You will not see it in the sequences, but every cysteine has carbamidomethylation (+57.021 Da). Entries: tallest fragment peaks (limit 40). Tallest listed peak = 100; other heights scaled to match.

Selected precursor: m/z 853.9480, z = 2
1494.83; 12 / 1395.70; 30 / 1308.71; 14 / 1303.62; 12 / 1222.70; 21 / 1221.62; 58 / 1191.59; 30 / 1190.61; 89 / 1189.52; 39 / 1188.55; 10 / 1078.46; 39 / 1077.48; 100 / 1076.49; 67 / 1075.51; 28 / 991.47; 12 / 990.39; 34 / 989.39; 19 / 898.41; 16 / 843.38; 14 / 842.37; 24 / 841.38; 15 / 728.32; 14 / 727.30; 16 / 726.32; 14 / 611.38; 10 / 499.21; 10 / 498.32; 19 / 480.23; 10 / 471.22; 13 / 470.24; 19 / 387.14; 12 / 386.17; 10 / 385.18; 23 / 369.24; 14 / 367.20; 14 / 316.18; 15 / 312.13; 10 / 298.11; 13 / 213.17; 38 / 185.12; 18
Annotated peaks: a2+ = 185.12 | b2+ = 213.17 | b3+ = 312.13 | y4+ = 480.23 | y11++ = 611.38 | y8+ = 898.41 | y11+ = 1221.62 | y11+ iso1 = 1222.70 | y12+ = 1308.71 | y13+ = 1395.70 | y14+ = 1494.83
Proposed peptides:
1) VLVSSPIIDSESGEFK 0.90
Modified residues: none
Calculated mass: 1705.8774 Da
Error: +2.4 ppm
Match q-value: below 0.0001
Observed mass: 1705.881 Da
Residues whose order the peaks leave open: V1-L2, P6-I8, D9-S12, G13-K16

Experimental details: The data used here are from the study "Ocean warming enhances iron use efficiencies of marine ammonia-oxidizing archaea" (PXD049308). Source organism: Nitrosopumilus maritimus SCM1. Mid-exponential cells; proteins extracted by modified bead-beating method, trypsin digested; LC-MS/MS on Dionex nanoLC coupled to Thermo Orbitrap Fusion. Recorded for this sample: strain: SCM1; material: whole cells; medium: trace metal clean medium with 1 mM ammonia. Enzyme: trypsin. The mass spectrometer used for acquisition was Orbitrap Fusion. Low-resolution MS/MS; allow 0.5 m/z on fragment masses.